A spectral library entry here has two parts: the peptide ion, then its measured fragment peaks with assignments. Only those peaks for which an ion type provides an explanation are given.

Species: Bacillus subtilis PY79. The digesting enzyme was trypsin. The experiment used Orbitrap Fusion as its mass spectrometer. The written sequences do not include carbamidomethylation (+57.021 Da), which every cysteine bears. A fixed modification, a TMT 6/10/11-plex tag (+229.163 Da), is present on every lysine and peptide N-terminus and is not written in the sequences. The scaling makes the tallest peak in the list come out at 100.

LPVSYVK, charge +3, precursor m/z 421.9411
136.08 <45> = immonium Y
223.11 <10> = int(SY-CO)
230.17 <47> = intact tag
251.10 <1> = int(SY)
266.15 <2> = int(PVS-H2O)
284.16 <1> = int(PVS)
315.26 <28> = a1
343.26 <100> = b1
359.25 <2> = y1-NH3
376.28 <74> = y1
440.31 <12> = b2
475.35 <43> = y2
511.38 <10> = a3
539.38 <20> = b3
598.41 <6> = a4
608.40 <19> = b4-H2O
626.41 <21> = b4
638.41 <7> = y3
725.44 <6> = y4
761.48 <5> = a5
771.46 <2> = b5-H2O
789.47 <2> = b5
P(correct): 0.99

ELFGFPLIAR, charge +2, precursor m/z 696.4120
120.08 <53> = immonium F
175.12 <32> = y1
230.17 <81> = intact tag
246.16 <5> = y2
324.23 <7> = int(PLI)
331.22 <16> = a1
359.21 <29> = b1
444.30 <7> = a2
472.30 <13> = b2
552.35 <9> = y5-NH3
569.38 <10> = y5
591.37 <6> = a3
619.37 <14> = b3
676.39 <38> = b4
716.45 <5> = y6
773.47 <19> = y7
795.46 <24> = a5
823.46 <70> = b5
920.53 <30> = y8
1391.83 <100> = precursor
P(correct): 0.90